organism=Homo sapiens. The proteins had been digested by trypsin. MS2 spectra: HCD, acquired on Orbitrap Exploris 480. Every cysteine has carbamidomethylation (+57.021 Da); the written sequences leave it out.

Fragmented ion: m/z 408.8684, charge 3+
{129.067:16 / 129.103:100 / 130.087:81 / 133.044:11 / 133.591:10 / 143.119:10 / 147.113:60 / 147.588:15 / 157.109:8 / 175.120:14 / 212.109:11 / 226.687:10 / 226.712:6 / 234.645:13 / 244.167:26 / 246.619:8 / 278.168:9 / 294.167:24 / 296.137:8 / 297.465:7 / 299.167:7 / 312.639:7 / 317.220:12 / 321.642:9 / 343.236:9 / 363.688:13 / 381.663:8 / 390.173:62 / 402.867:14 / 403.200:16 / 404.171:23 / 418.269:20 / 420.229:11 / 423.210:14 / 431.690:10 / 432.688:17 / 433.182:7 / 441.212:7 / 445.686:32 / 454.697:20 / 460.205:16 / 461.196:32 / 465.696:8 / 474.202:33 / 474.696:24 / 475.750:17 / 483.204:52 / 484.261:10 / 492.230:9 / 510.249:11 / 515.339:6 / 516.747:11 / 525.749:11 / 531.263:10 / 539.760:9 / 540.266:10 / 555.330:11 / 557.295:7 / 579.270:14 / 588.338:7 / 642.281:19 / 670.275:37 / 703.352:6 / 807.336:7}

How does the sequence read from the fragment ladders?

In neutral form, the 3+ precursor at m/z 408.8684 has a mass of 1223.583 Da.

For the y series, read from the C-terminus and start from water plus a proton (19.018):
y1 147.113: +128.095 = K
y3 317.220: +170.107 = possibly A + V, or G + L/I
y4 418.269: +101.049 = T
y5 555.330: +137.061 = H
From the last y ion up to MH+: 669.26 = residues left unassigned

With a proton (1.007) as the starting point, the b ladder from the N-terminus reads:
b2 294.167: +293.160 = possibly H + R
b3 423.210: +129.043 = E
b4 510.249: +87.039 = S
b5 670.275: +160.026 = C(+57.02)
b6 807.336: +137.061 = H

Combined: <293.160>ESCHT<170.107>K. These steps give only the mass of each gap.

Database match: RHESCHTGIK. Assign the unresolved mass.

293.160 Da is RH, whose residues add up to 293.160.
170.107 Da is GI, whose residues add up to 170.106.
Peptide mass: 1223.583 Da (calculated).

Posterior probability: 0.99
Explained peaks: 147.113 y1; 317.220 y3; 418.269 y4; 555.330 y5; 278.168 y5²⁺; 294.167 b2; 147.588 b2²⁺; 423.210 b3; 212.109 b3²⁺; 510.249 b4; 670.275 b5; 807.336 b6; 404.171 b6²⁺; 454.697 b7²⁺; 483.204 b8²⁺; 129.103 y1-H2O; 130.087 y1-NH3; 525.749 y9-H2O²⁺; 492.230 b4-H2O; 246.619 b4-H2O²⁺; 445.686 b7-H2O²⁺; 474.202 b8-H2O²⁺; 474.696 b8-NH3²⁺; 642.281 a5; 402.867 precursor-H2O³⁺; 403.200 precursor-NH3³⁺; 296.137 int(HTG); 133.044 imm(C(cam))